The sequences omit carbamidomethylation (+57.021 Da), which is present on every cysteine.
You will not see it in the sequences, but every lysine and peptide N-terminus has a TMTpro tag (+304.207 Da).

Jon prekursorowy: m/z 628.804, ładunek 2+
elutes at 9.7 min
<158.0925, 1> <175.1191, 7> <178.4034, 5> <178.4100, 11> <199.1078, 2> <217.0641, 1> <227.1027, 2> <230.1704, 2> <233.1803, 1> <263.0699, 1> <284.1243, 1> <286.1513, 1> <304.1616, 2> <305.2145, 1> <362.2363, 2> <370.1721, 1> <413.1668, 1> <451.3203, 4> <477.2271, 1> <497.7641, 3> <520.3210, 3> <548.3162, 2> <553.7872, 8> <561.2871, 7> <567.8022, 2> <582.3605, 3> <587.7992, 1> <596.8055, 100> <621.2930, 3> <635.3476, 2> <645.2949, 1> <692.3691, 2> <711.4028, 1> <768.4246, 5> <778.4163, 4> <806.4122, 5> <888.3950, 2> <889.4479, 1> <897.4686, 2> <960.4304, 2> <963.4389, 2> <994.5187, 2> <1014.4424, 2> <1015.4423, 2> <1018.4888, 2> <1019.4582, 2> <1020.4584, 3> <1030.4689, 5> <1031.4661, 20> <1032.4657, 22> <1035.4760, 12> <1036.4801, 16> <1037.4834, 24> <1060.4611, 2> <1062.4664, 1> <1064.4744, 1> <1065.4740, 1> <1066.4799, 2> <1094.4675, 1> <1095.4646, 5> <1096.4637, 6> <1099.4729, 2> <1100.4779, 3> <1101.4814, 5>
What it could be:
1) GWSGNM(ox)ER [very likely, 90%]
Elemental formula: C46[13C]7H82N14[15N]2O17S
Calculated monoisotopic mass: 1255.5940 Da
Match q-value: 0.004
Measured neutral mass: 1255.593 Da
Order not fixed by the main ion series: none
Assignments:
- 175.1191: y1
- 304.1616: y2
- 362.2363: b1
- 548.3162: b2
- 635.3476: b3
- 692.3691: b4
- 806.4122: b5
- 158.0925: y1-NH3
- 286.1513: y2-H2O
- 645.2949: y6-CH4SO
- 889.4479: b6-CH4SO
- 1018.4888: b7-CH4SO
- 1064.4744: b7-H2O
- 520.3210: a2
- 778.4163: a5
- 596.8055: precursor-CH4SO++
- 305.2145: cleaved tag
- 1065.4740: b7-H2O M+1

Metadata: The biological material was derived from Homo sapiens. Cleavage enzyme: trypsin. The mass spectrometer used was Orbitrap Fusion Lumos, with HCD as the fragmentation method.